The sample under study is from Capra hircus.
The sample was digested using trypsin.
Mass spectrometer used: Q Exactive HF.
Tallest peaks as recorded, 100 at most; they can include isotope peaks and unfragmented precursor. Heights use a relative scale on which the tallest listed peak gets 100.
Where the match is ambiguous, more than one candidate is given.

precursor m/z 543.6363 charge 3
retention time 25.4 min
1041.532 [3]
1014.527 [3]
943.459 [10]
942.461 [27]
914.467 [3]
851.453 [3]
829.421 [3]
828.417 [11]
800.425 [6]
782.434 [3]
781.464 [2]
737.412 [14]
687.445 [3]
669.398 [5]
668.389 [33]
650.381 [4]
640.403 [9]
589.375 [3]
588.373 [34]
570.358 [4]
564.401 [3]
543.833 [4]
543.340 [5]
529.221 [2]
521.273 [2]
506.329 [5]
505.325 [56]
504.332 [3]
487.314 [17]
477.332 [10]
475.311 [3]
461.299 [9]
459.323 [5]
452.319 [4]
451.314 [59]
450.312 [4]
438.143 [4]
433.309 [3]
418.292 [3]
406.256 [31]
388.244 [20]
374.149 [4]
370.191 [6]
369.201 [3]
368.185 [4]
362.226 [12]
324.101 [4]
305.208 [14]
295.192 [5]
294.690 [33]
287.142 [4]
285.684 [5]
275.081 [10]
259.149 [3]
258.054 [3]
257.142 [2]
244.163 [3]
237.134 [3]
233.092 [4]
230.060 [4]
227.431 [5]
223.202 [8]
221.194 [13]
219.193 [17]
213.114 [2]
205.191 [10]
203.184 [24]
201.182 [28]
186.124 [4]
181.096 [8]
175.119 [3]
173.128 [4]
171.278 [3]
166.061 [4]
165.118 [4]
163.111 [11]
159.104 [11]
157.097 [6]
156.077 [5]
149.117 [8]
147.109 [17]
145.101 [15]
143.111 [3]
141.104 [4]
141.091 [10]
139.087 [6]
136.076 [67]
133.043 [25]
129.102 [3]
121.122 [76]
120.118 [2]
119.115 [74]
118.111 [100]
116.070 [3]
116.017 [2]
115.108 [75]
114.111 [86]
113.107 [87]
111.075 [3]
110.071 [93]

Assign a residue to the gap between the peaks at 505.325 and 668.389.
Between the peaks lies a gap of 163.064, matching tyrosine (Y), for which the residue mass is 163.063.

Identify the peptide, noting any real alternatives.
(+304.21)-TVYC(+57.02)NVHK(+304.21) (prob. 99%)

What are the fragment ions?
110.071	imm. H
111.075	imm. H isotope
113.107	tag reporter
114.111	tag reporter
115.108	tag reporter
118.111	tag reporter
119.115	tag reporter
120.118	tag reporter
121.122	tag reporter
133.043	imm. C(cam)
136.076	imm. Y
237.134	internal VH
275.081	internal C(+57.02)N
294.690	y2 2+
295.192	y2 2+ isotope
324.101	internal YC(+57.02)
374.149	internal C(+57.02)NV
406.256	b1
438.143	internal YC(+57.02)N
451.314	y1
452.319	y1 isotope
477.332	a2
487.314	b2-H2O
505.325	b2
506.329	b2 isotope
588.373	y2
589.375	y2 isotope
650.381	b3-H2O
668.389	b3
669.398	b3 isotope
687.445	y3
800.425	a4
828.417	b4
829.421	b4 isotope
914.467	a5
942.461	b5
943.459	b5 isotope
1041.532	b6

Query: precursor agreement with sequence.
We calculate m/z 543.6395, so the error is -5.8 ppm.

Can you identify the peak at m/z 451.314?
The ion observed at m/z 451.314 is y1. It represents the last residue (K), charge 1+.